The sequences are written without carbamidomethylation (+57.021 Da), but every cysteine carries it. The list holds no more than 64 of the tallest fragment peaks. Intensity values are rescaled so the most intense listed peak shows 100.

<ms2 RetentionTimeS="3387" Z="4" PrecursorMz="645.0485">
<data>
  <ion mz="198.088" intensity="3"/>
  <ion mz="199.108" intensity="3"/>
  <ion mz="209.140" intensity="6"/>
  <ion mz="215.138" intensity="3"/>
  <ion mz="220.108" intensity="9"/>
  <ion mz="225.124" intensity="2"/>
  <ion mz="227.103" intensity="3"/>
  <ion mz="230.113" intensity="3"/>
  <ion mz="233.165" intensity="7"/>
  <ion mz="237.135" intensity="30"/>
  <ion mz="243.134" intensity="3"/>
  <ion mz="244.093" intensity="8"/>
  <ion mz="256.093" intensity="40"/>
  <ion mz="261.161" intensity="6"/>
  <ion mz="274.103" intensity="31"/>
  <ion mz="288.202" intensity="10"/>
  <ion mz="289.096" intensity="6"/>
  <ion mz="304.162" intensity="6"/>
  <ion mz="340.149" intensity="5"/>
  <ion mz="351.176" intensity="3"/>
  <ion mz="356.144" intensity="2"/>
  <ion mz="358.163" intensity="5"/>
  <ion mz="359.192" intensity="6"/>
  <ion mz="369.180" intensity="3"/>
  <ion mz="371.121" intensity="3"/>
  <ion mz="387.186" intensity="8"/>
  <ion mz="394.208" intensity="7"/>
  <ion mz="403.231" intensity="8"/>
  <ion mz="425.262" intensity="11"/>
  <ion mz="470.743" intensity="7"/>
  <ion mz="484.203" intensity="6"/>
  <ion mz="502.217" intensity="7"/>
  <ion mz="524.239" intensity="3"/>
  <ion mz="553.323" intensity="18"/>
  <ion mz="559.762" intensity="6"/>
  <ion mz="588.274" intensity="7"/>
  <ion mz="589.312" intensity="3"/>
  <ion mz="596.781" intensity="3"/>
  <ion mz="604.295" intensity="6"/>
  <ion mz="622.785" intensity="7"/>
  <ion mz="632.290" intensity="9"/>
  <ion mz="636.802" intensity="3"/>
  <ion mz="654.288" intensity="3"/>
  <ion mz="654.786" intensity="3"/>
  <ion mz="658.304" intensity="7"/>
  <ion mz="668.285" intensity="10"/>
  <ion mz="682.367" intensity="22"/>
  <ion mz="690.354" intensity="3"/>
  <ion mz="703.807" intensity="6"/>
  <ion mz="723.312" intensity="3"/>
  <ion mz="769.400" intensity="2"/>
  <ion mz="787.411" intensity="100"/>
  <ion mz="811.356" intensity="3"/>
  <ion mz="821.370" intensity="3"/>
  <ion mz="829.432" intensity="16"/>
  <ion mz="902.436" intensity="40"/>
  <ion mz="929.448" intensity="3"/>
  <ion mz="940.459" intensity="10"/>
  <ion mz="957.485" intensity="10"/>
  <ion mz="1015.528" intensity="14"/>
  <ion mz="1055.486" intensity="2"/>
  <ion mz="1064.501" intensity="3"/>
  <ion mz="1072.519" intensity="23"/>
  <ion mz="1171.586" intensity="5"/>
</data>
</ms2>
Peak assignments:
mz,ion
288.20,y2+ +IR
425.26,y3+ +H
553.32,y4+ +Q
682.37,y5+ +E
829.43,y6+ +F
957.49,y7+ +Q
1072.52,y8+ +D
1171.59,y9+ +V
237.14,b2+ +VH
351.18,b3+ +N
632.29,b6+ +SGH
524.24,b9++ +WTQ
559.76,b10++ +A
588.27,b11++ +G
668.29,b12++ +C
703.81,b13++ +A
940.46,y7-NH3+
470.74,y7-NH3++
1055.49,y8-NH3+
821.37,y14-NH3++
209.14,a2+
604.30,a6+
289.10,internal-AGC
Candidate: VHNSGHWTQAGCAVDQFEQHIR [0.99]
Modified residues: only the fixed ones
Elemental formula: C110H161N37O34S
Mass error: -3.0 ppm
Protein: N5-carboxyaminoimidazole ribonucleotide synthase (purK, A1B449)
Residues the ladder does not order: V1-H2, S4-H6, W7-Q9, I21-R22
Probably co-isolated: GSELDPTWVER (2+), giving b3+ 274.10, y2+ 304.16, b4+ 387.19, y3+ 403.23, b5+ 502.22, y4+ 589.31, y5+ 690.35, y6+ 787.41, y7+ 902.44, y8+ 1015.53

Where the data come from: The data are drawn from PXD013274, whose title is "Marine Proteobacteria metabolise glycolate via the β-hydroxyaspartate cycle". Taxonomy: Paracoccus denitrificans PD1222. Sample conditions: strain: PD1222; material: cells; time: mid-exponential phase; extract: SDS lysate, tryptic peptides (SP3). The proteins had been digested by trypsin. Spectrometer: Q Exactive.